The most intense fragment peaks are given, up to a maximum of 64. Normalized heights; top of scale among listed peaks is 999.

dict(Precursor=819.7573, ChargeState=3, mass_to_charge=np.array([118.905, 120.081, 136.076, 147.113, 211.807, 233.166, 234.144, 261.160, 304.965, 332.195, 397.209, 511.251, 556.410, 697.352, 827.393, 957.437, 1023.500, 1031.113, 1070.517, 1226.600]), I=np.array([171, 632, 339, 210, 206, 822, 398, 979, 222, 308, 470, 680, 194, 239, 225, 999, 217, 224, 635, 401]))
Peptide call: IFATPETLTGSLGVIMESVNYSK, 90%
Molecular formula: C110H177N25O36S
Monoisotopic mass: 2456.2509 Da
Error: -0.3 ppm
Intensity explained: 83%
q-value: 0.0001
Organism: Bacillus subtilis
Neutral mass: 2456.250 Da
Ions assigned: immonium F = 120.081; immonium Y = 136.076; y1 = 147.113; a2 = 233.166; y2 = 234.144; b2 = 261.160; b3 = 332.195; y3 = 397.209; y4 = 511.251; y6 = 697.352; y8 = 957.437; y9 = 1070.517; y11 = 1226.600

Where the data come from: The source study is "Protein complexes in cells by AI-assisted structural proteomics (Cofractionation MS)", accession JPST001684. Sample organism: Bacillus subtilis subsp. subtilis str. 168. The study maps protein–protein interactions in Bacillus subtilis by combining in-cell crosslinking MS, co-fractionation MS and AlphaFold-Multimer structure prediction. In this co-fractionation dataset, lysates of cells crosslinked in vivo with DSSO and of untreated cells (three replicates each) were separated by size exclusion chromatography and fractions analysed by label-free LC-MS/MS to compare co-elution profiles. Experimental condition: strain: 168. Digestion was done with trypsin. Instrument used: Q Exactive.